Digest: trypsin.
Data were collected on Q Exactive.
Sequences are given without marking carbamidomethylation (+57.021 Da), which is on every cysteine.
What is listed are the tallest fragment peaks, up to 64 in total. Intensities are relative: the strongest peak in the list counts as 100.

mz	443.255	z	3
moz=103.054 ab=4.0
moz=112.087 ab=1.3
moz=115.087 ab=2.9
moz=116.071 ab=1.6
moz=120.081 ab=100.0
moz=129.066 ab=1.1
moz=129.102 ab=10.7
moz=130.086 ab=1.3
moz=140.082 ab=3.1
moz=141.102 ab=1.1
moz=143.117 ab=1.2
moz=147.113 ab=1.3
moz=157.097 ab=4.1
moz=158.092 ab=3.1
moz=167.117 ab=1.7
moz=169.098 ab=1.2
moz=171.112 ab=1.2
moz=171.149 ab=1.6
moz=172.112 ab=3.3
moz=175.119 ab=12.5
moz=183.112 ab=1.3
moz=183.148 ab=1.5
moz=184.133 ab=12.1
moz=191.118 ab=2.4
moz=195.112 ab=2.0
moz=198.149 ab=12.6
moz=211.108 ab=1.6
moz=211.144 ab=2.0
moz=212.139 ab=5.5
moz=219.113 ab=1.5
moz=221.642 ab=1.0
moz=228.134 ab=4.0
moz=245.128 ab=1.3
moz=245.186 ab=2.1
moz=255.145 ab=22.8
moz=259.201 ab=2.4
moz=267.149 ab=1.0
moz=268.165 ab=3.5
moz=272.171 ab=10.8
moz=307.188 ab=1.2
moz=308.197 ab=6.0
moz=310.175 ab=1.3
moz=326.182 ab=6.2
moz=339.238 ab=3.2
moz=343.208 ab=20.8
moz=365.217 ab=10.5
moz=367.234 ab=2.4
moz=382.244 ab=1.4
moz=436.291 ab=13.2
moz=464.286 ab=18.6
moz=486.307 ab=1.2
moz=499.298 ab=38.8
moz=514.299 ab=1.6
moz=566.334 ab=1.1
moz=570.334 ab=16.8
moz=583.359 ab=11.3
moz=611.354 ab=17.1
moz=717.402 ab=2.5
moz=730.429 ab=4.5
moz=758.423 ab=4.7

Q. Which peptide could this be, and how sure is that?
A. PPLGVFFAGVAPR - almost certain

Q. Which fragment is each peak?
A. imm(R-NH3) = 112.087 | imm(F) = 120.081 | internal AG = 129.066 | internal GV-CO = 129.102 | internal AP-CO = 141.102 | internal LG-CO = 143.117 | internal GV = 157.097 | y1-NH3 = 158.092 | a2 = 167.117 | internal AP = 169.098 | internal LG = 171.112 | y1 = 175.119 | internal PL-CO = 183.148 | internal FA-CO = 191.118 | b2 = 195.112 | internal PL = 211.144 | internal FA = 219.113 | y4++ = 221.642 | internal AGV = 228.134 | y2-NH3 = 255.145 | internal PLG = 268.165 | y2 = 272.171 | b3 = 308.197 | y3-NH3 = 326.182 | y3 = 343.208 | b4 = 365.217 | internal PLGV = 367.234 | a5 = 436.291 | b5 = 464.286 | y5 = 499.298 | internal PLGVF = 514.299 | y6 = 570.334 | a6 = 583.359 | b6 = 611.354 | y7 = 717.402 | a7 = 730.429 | b7 = 758.423

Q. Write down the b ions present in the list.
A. b2, b3, b4, b5, b6 and b7.

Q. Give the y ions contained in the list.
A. y1, y2, y3, y4, y5, y6 and y7.

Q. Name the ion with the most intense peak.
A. The signal at m/z 120.081 corresponds to imm(F), namely the immonium ion of phenylalanine.

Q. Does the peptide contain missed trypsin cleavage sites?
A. No missed sites.